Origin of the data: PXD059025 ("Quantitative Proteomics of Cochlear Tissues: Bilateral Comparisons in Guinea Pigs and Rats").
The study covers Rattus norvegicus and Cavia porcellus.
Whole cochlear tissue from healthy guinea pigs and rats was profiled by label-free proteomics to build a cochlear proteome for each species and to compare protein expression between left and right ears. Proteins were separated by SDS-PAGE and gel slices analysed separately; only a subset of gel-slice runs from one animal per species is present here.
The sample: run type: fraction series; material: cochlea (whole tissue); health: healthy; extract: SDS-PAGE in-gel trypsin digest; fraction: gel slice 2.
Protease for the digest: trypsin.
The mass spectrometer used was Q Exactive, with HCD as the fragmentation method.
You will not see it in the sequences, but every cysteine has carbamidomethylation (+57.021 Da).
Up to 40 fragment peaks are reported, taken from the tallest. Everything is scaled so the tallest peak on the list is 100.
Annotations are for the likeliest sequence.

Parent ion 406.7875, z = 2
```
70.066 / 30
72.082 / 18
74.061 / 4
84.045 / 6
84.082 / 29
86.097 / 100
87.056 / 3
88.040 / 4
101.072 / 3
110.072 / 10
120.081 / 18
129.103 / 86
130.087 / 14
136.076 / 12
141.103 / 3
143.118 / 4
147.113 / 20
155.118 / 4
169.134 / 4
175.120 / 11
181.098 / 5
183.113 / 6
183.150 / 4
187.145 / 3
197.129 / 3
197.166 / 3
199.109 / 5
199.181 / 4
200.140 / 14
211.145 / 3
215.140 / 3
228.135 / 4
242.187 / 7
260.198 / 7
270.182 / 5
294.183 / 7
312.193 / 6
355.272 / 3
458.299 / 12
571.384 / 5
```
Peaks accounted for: immonium P 70.066, immonium T 74.061, immonium K-NH3 84.082, immonium L/I 86.097, y1-H2O 129.103, y1-NH3 130.087, y1 147.113, int(PT-H2O) 181.098, int(LP-CO) 183.150, int(TL-CO) 187.145, int(TL-H2O) 197.129, int(PT) 199.109, int(LP) 211.145, int(TL) 215.140, b2 242.187, y2 260.198, int(LPT-H2O) 294.183, int(LPT) 312.193, b3 355.272, y4 458.299, y5 571.384
ID: LKLPTLK - 80%
Measured neutral mass: 811.560 Da